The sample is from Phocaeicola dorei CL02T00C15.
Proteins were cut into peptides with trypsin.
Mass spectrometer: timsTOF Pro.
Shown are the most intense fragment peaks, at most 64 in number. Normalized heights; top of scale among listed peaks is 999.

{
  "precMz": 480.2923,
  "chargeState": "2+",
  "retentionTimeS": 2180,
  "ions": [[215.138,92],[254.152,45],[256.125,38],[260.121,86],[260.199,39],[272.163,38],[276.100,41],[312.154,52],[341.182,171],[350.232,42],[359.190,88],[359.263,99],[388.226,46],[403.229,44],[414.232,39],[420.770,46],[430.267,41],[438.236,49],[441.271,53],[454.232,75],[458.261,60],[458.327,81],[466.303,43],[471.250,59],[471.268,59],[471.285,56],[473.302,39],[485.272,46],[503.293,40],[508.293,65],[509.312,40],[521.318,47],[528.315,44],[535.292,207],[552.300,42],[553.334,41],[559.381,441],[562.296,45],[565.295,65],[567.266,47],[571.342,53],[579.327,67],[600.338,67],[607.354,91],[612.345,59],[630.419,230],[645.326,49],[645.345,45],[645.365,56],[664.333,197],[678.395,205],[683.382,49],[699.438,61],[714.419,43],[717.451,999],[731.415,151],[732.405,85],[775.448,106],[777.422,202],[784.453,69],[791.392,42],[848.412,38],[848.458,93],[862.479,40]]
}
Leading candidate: EISATVVLK
Certainty: 0.99
Modified residues: none; Chemical formula: C43H78N10O14; Backbone bonds with an ion: 6 of 8; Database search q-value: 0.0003; Species: Phocaeicola dorei
Assignments: 215.14 (a2), 260.20 (y2), 272.16 (int. ISA), 312.15 (b3-18), 359.19 (int. SATV), 359.26 (y3), 458.33 (y4), 471.29 (precursor-18^2), 559.38 (y5), 630.42 (y6), 699.44 (y7-18), 717.45 (y7)